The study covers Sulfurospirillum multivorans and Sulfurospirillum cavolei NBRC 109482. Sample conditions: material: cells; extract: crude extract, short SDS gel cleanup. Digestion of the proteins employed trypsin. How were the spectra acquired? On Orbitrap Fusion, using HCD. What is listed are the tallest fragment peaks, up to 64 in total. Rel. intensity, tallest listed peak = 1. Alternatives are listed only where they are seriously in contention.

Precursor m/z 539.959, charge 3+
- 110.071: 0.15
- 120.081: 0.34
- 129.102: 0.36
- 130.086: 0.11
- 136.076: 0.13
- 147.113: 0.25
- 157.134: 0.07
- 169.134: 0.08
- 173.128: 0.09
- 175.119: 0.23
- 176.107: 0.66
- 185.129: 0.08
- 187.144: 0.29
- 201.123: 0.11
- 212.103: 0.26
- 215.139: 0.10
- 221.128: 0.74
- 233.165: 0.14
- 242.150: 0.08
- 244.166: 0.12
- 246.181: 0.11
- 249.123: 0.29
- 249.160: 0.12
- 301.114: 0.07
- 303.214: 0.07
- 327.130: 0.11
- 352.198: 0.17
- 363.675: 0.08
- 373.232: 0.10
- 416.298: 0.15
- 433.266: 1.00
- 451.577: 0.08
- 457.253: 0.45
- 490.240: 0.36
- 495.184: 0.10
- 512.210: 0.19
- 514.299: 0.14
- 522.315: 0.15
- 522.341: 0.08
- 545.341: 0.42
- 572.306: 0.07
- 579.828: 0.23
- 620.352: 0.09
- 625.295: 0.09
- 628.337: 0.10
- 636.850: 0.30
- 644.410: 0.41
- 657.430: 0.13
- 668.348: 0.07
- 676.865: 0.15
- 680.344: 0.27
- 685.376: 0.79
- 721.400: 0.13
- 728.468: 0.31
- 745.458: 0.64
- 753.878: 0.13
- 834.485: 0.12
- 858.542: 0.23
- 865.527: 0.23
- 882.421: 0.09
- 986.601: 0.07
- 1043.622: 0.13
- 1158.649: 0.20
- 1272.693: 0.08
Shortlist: {"FTPNN[+0.9840]GQITVEIKR": "99%"}
Elemental formula: C71H116N20O23
Explained intensity: 56%
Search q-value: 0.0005
What each peak is: 120.081 imm. F; 173.128 TV-CO internal; 175.119 y1; 187.144 IT-CO internal; 201.123 TV internal; 212.103 PN internal; 215.139 IT internal; 221.128 a2; 242.150 QI internal; 249.123 b2; 301.114 N[+0.9840]GQ internal; 303.214 y2; 327.130 PNN[+0.9840] internal; 373.232 y6++; 416.298 y3; 457.253 y12+++; 512.210 PNN[+0.9840]GQ internal; 522.315 y9++; 545.341 y4; 579.828 y10++; 625.295 PNN[+0.9840]GQI internal; 628.337 y11-NH3++; 636.850 y11++; 644.410 y5; 676.865 y12-NH3++; 685.376 y12++; 745.458 y6; 858.542 y7; 986.601 y8; 1043.622 y9; 1158.649 y10; 1272.693 y11